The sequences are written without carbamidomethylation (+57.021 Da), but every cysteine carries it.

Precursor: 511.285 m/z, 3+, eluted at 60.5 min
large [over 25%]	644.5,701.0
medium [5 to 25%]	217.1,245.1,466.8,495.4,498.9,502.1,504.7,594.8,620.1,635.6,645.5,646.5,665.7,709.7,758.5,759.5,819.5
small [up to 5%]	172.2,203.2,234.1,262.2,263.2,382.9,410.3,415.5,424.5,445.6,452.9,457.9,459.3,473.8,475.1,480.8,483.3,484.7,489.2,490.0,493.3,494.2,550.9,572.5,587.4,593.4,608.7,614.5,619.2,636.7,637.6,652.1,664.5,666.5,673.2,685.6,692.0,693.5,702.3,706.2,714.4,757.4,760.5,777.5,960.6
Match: MIVKTEEELQALK, near certain, 99%
Modifications: none
Formula: C67H118N16O22S
Cleavages seen: 5 of 12
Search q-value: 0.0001
Observed mass: 1530.833 Da
Fragment ions:
- 217.1: a2
- 245.1: b2
- 459.3: y4
- 572.5: y5
- 635.6: y11-H2O^2+
- 644.5: y11^2+
- 693.5: b12^2+
- 701.0: y12^2+

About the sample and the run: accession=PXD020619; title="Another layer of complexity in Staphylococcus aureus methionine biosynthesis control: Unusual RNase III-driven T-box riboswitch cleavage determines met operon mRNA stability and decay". Sampled organism(s): Staphylococcus aureus subsp. aureus str. Newman. Experimental condition: strain: Newman; material: cells; medium: chemically defined medium without methionine; treatment: methionine addition after methionine deprivation; dose: 10 mM methionine; time: 240 min after methionine addition; method: Orbitrap Elite, label-free. The protease used was trypsin. Fragmentation was carried out by CID. Low-resolution MS/MS; allow 0.5 m/z on fragment masses.